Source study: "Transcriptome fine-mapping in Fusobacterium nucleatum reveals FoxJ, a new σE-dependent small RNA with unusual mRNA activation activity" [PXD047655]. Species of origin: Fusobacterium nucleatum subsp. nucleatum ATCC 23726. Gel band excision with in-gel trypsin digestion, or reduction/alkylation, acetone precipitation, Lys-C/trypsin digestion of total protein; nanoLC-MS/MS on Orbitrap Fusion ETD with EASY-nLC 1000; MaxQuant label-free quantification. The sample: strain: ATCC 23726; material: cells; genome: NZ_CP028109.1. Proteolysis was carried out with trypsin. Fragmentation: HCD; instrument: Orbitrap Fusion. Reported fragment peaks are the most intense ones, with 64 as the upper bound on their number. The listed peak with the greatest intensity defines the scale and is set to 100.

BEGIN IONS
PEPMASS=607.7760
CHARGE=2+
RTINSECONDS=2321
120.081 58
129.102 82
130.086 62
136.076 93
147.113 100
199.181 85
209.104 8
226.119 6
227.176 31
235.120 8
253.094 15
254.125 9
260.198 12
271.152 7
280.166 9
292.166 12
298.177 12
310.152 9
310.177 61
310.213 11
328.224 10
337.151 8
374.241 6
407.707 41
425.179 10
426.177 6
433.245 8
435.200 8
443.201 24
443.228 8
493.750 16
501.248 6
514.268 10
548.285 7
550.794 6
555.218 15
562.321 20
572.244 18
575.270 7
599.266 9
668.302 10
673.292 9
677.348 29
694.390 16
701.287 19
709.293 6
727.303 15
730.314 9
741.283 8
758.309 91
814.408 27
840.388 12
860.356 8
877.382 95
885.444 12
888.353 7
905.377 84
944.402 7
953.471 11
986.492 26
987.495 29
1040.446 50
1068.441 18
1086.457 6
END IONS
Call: NRGDEEGFYK (99%)
Modifications: none
Mass error: +0.9 ppm
Backbone bonds with an ion: 7 of 9
From protein: Anaerobic ribonucleoside-triphosphate reductase (nrdD, D5RA83)
Organism: Fusobacterium nucleatum
Precursor neutral mass: 1213.537 Da
Residues the ladder does not order: N1-R2, G3-D4
Fragment assignments: {"147.113": "y1", "310.177": "y2", "514.268": "y4", "944.402": "y8", "271.152": "b2", "443.201": "b4", "572.244": "b5", "701.287": "b6", "758.309": "b7", "905.377": "b8", "1068.441": "b9", "129.102": "y1-H2O", "130.086": "y1-NH3", "292.166": "y2-H2O", "254.125": "b2-NH3", "426.177": "b4-NH3", "555.218": "b5-NH3", "741.283": "b7-NH3", "888.353": "b8-NH3", "673.292": "a6", "730.314": "a7", "877.382": "a8", "1040.446": "a9", "599.266": "precursor-NH3²⁺", "120.081": "imm(F)", "136.076": "imm(Y)"}
Likely co-fragmented peptide: LITAHDSTNIK, 2+, precursor 606.83. Ions: b2 227.176, y2 260.198, b3 328.224, y3 374.241, y5 562.321, y6 677.348, y7 814.408, y8 885.444, b9 953.471, y9 986.492